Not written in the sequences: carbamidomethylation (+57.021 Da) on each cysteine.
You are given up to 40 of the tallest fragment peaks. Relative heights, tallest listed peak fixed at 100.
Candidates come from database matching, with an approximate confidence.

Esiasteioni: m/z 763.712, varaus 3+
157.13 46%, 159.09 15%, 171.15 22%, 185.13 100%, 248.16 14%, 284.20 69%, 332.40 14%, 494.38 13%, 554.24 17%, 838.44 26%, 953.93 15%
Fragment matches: a2 157.13 | imm. W 159.09 | b2 185.13 | y2 248.16 | b3 284.20 | int PGHFD 554.24 | y8 838.44 | y17^2+ 953.93
Peptide candidates:
1. LAVVPGHFDWDDVGDFASLTK (high, 90%)
Modified residues: none
Calculated monoisotopic mass: 2288.1113 Da
Share of listed intensity explained: 86%
Precursor neutral mass: 2288.114 Da

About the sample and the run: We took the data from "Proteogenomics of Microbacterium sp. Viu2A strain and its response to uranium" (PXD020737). Species of origin: Microbacterium sp. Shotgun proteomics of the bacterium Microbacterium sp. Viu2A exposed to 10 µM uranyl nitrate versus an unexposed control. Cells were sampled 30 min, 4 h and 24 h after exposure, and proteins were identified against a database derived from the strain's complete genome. Conditions of this sample: strain: Viu2A. Protease for the digest: trypsin. Instrument | Q Exactive HF.